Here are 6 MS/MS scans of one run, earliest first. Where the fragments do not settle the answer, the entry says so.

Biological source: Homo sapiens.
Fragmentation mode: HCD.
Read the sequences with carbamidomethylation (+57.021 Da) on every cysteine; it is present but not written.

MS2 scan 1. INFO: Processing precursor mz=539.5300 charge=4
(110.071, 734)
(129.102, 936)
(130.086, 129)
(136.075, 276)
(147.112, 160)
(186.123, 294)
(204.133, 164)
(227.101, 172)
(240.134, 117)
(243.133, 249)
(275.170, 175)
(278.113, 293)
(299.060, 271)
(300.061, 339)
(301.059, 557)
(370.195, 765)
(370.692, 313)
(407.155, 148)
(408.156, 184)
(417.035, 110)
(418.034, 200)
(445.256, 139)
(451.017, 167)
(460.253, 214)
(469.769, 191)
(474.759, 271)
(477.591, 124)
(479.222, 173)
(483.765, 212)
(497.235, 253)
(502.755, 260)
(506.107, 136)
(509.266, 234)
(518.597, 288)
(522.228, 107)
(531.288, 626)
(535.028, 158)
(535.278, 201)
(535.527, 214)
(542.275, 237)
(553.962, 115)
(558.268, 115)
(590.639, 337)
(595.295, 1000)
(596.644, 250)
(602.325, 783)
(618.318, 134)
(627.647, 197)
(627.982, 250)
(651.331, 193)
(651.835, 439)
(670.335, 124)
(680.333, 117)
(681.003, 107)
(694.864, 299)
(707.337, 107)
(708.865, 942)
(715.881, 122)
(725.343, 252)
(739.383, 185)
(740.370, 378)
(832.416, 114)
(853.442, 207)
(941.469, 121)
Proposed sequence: [Gln->pyro-Glu]-QAGKEVEKLGQGAHHAAGQAGK
Confidence in the match: very high
Monoisotopic mass: 2154.0930 Da; Explained intensity: 66%; Protein: Suprabasin (SBSN, Q6UWP8); Order not fixed by the main ion series: Q1-K4, V6-E7, G10-Q11, G12-H14, G18-Q19
Interpreted peaks: y1 +K (147.112); y2 +G (204.133); y3 +A (275.170); y5 +GQ (460.253); y6 +A (531.288); y7 +A (602.325); y8 +H (739.383); y8^2+ (370.195); y11^2+ +GAH (502.755); y13^2+ +GQ (595.295); y14^2+ +L (651.835); y15^2+ +K (715.881); y15^3+ (477.591); y18^3+ +EVE (596.644); b5 (497.235); b7 +VE (725.343); b8 +K (853.442); b9^2+ +L (483.765); b14^2+ (708.865); b15^3+ +H (518.597); b16^3+ +A (542.275); b19^3+ +AGQ (627.647); b20^3+ +A (651.331); b21^3+ +G (670.335); y1-18 (129.102); y1-17 (130.086); y2-18 (186.123); y12-17^2+ (558.268); b5-18 (479.222); b7-18 (707.337); b9-18^2+ (474.759); precursor-18^4+ (535.028); precursor-17^4+ (535.278); imm. H (110.071); precursor-17^4+ isotope (535.527); b19^3+ isotope (627.982)

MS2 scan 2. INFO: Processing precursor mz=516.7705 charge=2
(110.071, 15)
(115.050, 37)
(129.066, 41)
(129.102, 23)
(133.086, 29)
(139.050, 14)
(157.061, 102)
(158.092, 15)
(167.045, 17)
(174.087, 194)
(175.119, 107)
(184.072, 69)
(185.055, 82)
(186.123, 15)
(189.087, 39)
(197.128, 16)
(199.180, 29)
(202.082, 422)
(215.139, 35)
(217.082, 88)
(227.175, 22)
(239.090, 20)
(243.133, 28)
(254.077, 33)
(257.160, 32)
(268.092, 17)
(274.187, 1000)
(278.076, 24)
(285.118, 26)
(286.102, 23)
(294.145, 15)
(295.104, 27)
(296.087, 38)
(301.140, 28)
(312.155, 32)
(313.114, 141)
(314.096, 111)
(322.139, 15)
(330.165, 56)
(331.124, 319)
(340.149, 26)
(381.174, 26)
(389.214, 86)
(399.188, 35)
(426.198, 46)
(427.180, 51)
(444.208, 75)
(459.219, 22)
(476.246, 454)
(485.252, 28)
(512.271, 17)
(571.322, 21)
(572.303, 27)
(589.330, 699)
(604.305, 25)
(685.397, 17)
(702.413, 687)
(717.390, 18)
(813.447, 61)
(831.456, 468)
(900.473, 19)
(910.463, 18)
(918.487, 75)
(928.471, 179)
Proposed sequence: NSELLSDVR
Confidence in the match: very high
Monoisotopic mass: 1031.5247 Da; Explained intensity: 85%; Protein: BTB/POZ domain-containing protein 1 (BTBD1, Q9H0C5); Order not fixed by the main ion series: none
Interpreted peaks: y1 +R (175.119); y2 +V (274.187); y3 +D (389.214); y4 +S (476.246); y5 +L (589.330); y6 +L (702.413); y7 +E (831.456); y8 +S (918.487); b2 +NS (202.082); b3 +E (331.124); b4 +L (444.208); y1-17 (158.092); y2-17 (257.160); y4-17 (459.219); y5-18 (571.322); y5-17 (572.303); y7-18 (813.447); y8-18 (900.473); b2-18 (184.072); b2-17 (185.055); b3-18 (313.114); b3-17 (314.096); b4-18 (426.198); b4-17 (427.180); a2 (174.087); internal-SE-28 (189.087); internal-LL-28 (199.180); internal-EL-28 (215.139); internal-SE (217.082); internal-LL (227.175); internal-EL (243.133); internal-SEL-18 (312.155); internal-SEL (330.165)

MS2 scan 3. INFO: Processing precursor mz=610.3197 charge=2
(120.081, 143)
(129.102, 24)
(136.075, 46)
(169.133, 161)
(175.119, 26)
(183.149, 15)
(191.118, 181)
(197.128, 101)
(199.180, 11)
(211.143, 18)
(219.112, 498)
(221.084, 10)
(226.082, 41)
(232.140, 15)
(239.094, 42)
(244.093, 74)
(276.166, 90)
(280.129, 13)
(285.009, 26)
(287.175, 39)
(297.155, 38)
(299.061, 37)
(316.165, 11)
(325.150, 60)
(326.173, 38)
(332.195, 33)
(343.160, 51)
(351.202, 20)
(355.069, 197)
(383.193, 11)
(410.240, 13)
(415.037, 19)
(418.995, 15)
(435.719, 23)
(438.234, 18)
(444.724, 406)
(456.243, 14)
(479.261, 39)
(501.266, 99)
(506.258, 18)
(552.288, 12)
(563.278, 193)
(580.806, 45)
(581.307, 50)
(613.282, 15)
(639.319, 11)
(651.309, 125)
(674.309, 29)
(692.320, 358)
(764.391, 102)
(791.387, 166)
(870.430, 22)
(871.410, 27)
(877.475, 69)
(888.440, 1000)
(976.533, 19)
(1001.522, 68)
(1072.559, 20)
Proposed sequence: FALPVEGTETR
Confidence in the match: very high
Monoisotopic mass: 1218.6245 Da; Explained intensity: 74%; Protein: COP9 signalosome complex subunit 5 (COPS5, Q92905); Order not fixed by the main ion series: T8-E9
Interpreted peaks: y1 +R (175.119); y2 +T (276.166); y4 +TE (506.258); y5 +G (563.278); y6 +E (692.320); y7 +V (791.387); y8 +P (888.440); y8^2+ (444.724); y9 +L (1001.522); y9^2+ (501.266); y10 +A (1072.559); b2 +FA (219.112); b3 +L (332.195); y6-18 (674.309); y8-18 (870.430); y8-17 (871.410); y8-18^2+ (435.719); a2 (191.118); internal-PV-28 (169.133); internal-LP-28 (183.149); internal-PV (197.128); internal-LP (211.143); internal-PVE (326.173); internal-PVEG (383.193); internal-PVEGTE (613.282); imm. F (120.081)

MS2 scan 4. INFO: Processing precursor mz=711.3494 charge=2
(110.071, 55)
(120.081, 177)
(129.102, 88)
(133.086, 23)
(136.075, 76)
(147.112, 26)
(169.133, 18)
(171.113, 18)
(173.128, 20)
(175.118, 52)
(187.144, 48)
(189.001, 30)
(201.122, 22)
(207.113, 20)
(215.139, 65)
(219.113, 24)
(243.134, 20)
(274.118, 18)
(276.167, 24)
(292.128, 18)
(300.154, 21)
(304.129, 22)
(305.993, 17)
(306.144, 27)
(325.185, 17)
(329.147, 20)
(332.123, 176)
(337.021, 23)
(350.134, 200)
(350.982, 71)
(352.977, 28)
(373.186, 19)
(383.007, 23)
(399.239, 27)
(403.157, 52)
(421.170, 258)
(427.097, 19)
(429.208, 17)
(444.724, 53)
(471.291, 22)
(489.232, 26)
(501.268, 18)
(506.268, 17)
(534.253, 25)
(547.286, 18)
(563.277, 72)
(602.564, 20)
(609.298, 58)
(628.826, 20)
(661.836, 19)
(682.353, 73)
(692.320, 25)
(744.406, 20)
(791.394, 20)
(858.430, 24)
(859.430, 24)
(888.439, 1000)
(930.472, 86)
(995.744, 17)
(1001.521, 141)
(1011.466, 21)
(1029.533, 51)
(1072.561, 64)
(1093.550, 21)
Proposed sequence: DSFALPVEGTETR
Confidence in the match: very high
Monoisotopic mass: 1420.6834 Da; Explained intensity: 63%; Protein: COP9 signalosome complex subunit 5 (COPS5, Q92905); Order not fixed by the main ion series: D1-F3, G9-E11
Interpreted peaks: y1 +R (175.118); y2 +T (276.167); y5 +GTE (563.277); y6 +E (692.320); y7 +V (791.394); y8 +P (888.439); y8^2+ (444.724); y9 +L (1001.521); y9^2+ (501.268); y10 +A (1072.561); b3 +DSF (350.134); b4 +A (421.170); b5 +L (534.253); y4-17 (489.232); b3-18 (332.123); b4-18 (403.157); internal-FA (219.113); internal-SFA (306.144); imm. F (120.081)

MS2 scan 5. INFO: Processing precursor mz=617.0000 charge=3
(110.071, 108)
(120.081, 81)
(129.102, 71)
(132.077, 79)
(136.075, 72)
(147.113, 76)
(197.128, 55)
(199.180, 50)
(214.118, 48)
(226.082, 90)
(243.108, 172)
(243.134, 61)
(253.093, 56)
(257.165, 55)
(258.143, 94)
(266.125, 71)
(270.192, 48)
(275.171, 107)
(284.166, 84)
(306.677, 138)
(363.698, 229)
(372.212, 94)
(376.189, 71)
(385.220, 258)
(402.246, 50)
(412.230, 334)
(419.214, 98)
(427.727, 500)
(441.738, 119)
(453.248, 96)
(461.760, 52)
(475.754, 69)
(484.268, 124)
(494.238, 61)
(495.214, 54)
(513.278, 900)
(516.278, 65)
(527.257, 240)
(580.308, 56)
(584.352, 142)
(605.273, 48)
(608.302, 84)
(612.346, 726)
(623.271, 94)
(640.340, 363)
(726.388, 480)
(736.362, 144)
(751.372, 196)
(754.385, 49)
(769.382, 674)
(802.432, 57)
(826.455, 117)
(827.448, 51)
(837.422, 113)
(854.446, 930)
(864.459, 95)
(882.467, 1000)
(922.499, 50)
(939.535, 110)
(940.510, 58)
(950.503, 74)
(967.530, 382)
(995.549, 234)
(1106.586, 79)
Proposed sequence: RIDQVNQLLELDHQK
Confidence in the match: very high
Monoisotopic mass: 1847.9854 Da; Explained intensity: 85%; Protein: COP9 signalosome complex subunit 2 (COPS2, P61201); Order not fixed by the main ion series: R1-I2
Interpreted peaks: y1 +K (147.113); y2 +Q (275.171); y3 +H (412.230); y4 +D (527.257); y5 +L (640.340); y6 +E (769.382); y7 +L (882.467); y7^2+ (441.738); y8 +L (995.549); b2 +RI (270.192); b3 +D (385.220); b4 +Q (513.278); b5 +V (612.346); b5^2+ (306.677); b6 +N (726.388); b6^2+ (363.698); b7 +Q (854.446); b7^2+ (427.727); b8 +L (967.530); b8^2+ (484.268); y1-18 (129.102); y2-17 (258.143); y6-18 (751.372); y6-18^2+ (376.189); y7-18 (864.459); y9-17 (1106.586); b7-17 (837.422); b7-17^2+ (419.214); b8-17 (950.503); b8-17^2+ (475.754); a5 (584.352); a7 (826.455); a8 (939.535); internal-VN (214.118); internal-NQ (243.108); internal-LE (243.134); internal-DH (253.093); internal-HQ (266.125); internal-LDHQ (494.238); imm. H (110.071)

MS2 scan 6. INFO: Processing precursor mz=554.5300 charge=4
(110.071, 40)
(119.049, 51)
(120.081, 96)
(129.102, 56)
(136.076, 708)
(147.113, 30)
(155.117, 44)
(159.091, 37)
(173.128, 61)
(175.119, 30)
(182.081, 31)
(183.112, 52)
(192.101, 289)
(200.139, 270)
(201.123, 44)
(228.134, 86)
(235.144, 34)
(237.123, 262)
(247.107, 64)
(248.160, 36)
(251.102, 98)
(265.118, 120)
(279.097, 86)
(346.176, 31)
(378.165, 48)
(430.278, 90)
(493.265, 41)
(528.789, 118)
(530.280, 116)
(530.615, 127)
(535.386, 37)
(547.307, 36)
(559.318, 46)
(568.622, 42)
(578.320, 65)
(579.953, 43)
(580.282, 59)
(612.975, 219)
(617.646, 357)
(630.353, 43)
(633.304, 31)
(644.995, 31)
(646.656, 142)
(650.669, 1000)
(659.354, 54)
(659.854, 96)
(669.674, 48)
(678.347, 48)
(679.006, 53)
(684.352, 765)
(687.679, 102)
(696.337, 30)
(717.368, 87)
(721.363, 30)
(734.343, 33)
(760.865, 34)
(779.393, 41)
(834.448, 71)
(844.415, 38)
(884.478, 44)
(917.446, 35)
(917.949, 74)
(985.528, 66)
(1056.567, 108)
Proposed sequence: YTVFDRDNN[Deamidated]RVGFAEAARL
Confidence in the match: low
Other possibilities: YTVFDRDN[Deamidated]NRVGFAEAARL (very low); YTVFDRDNNRVGFAEAARL picked at isotope +1 (very low)
Protein: Cathepsin D (CTSD, P07339)
Interpreted peaks under the best match: y4 (430.278); y5 +E (559.318); y6 +A (630.353); y8 +GF (834.448); y12^2+ (659.854); y13^2+ +D (717.368); y14^3+ +R (530.615); b2 +YT (265.118); y15-17^2+ (844.415); y16-18^2+ (917.446); y16-17^2+ (917.949); b2-18 (247.107); b3-18 (346.176); a2 (237.123); imm. F (120.081); imm. Y (136.076)